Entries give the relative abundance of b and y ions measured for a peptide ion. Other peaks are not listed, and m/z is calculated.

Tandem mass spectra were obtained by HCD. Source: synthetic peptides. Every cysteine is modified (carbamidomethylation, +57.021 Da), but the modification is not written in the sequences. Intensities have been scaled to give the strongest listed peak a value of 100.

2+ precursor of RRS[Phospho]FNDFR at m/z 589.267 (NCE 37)
175.119 : 17 [y1]; 313.210 : 9 [b2]
322.187 : 100 [y2]; 428.677 : 3 [b6²⁺]
698.326 : 4 [y5]; 856.346 : 5 [b6]

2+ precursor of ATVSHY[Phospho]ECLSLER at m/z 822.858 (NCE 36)
173.092 : 25 [b2]; 175.119 : 57 [y1]
304.162 : 7 [y2]; 417.246 : 10 [y3]
496.251 : 8 [b5]; 504.278 : 33 [y4]
617.362 : 8 [y5]; 643.765 : 89 [y9²⁺]
687.281 : 50 [y10²⁺]; 736.816 : 27 [y11²⁺]
739.281 : 9 [b6]; 777.392 : 37 [y6]
868.324 : 6 [b7]; 906.435 : 66 [y7]
1149.465 : 100 [y8]; 1286.524 : 21 [y9]
1373.556 : 34 [y10]

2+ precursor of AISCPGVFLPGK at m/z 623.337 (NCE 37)
147.113 : 9 [y1]; 185.128 : 37 [b2]
204.134 : 17 [y2]; 272.160 : 8 [b3]
301.187 : 100 [y3]; 407.745 : 12 [y8²⁺]
414.271 : 17 [y4]; 432.191 : 1 [b4]
487.760 : 2 [y9²⁺]; 561.340 : 9 [y5]
660.408 : 2 [y6]; 717.429 : 7 [y7]
814.482 : 29 [y8]; 974.513 : 2 [y9]
1061.545 : 4 [y10]

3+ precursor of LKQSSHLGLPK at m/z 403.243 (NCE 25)
147.113 : 19 [y1]; 242.186 : 28 [b2]
244.166 : 85 [y2]; 264.181 : 4 [y5²⁺]
332.711 : 15 [y6²⁺]; 341.188 : 30 [b6²⁺]
357.250 : 4 [y3]; 370.245 : 9 [b3]
376.227 : 2 [y7²⁺]; 397.730 : 11 [b7²⁺]
414.271 : 47 [y4]; 419.743 : 32 [y8²⁺]
426.240 : 19 [b8²⁺]; 482.782 : 49 [b9²⁺]
483.772 : 100 [y9²⁺]; 527.355 : 36 [y5]
531.309 : 9 [b10²⁺]; 547.819 : 98 [y10²⁺]
664.414 : 4 [y6]; 681.368 : 21 [b6]
751.446 : 11 [y7]; 838.478 : 15 [y8]
851.473 : 17 [b8]; 964.557 : 9 [b9]
966.537 : 4 [y9]

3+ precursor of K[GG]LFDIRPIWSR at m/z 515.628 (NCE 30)
175.119 : 2 [y1]; 356.229 : 4 [b2]
407.738 : 2 [y6²⁺]; 444.259 : 2 [b6²⁺]
464.280 : 100 [y7²⁺]; 503.298 : 2 [b3]
521.793 : 7 [y8²⁺]; 561.314 : 6 [y4]
595.327 : 56 [y9²⁺]; 618.325 : 10 [b4]
651.870 : 25 [y10²⁺]; 658.367 : 7 [y5]